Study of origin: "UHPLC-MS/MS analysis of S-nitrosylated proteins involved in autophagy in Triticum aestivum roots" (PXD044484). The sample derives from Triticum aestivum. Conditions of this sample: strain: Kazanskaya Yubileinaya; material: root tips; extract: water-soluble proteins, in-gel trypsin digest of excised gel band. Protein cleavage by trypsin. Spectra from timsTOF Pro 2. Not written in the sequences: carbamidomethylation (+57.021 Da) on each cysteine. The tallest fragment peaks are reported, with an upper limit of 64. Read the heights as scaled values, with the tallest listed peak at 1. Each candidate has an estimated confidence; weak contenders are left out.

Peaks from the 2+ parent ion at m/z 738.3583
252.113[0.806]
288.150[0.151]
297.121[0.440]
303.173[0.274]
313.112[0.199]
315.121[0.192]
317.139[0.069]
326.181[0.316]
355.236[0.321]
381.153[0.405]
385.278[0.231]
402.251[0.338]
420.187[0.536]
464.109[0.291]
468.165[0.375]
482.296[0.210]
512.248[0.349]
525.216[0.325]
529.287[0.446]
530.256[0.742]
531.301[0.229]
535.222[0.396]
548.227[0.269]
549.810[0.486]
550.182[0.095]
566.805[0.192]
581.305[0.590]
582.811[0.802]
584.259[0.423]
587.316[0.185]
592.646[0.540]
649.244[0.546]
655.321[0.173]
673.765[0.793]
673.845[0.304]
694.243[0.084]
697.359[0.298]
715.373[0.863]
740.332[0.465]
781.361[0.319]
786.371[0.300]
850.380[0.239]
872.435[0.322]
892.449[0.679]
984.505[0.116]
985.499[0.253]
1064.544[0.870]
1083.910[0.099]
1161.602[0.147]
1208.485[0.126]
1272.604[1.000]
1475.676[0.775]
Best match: EGQPTAIVDDM(ox)RK
Match probability: 0.90
Other possibilities: -
Mods: oxidation on M11
Theoretical neutral mass: 1474.7086 Da
Precursor mass error: -4.4 ppm
Explained intensity: 19%
Cleavages seen: 5 of 12
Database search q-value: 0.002
Measured neutral mass: 1474.702 Da
Peak assignments: b3-H2O = 297.121; y10^2 = 581.305; b6 = 584.259; y12^2 = 673.845; b7 = 697.359; y7 = 892.449; y9 = 1064.544; y10 = 1161.602